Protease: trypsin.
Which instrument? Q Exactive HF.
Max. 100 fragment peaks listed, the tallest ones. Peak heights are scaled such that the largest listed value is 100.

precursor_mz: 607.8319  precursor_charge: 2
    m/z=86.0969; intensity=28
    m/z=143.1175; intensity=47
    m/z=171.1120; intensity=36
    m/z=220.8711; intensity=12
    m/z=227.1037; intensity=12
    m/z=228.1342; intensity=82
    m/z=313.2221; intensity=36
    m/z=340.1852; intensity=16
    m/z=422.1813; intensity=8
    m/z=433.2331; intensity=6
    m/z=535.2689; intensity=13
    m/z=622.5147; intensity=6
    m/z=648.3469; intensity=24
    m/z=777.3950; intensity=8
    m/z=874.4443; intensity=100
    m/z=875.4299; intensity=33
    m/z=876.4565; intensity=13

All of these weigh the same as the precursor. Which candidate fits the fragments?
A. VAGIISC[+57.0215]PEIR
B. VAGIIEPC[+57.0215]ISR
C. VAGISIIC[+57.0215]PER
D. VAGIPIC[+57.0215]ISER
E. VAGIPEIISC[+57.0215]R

E fits best. The number of matched b and y ions is 3 for A, 4 for B, 3 for C, 4 for D and 7 for E.

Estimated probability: 99%
Peaks accounted for: {"86.0969": "Imm-L/I", "143.1175": "a2", "171.1120": "b2", "227.1037": "int. PE", "228.1342": "b3", "340.1852": "int. IPE", "422.1813": "y3", "535.2689": "y4", "648.3469": "y5", "777.3950": "y6", "874.4443": "y7"}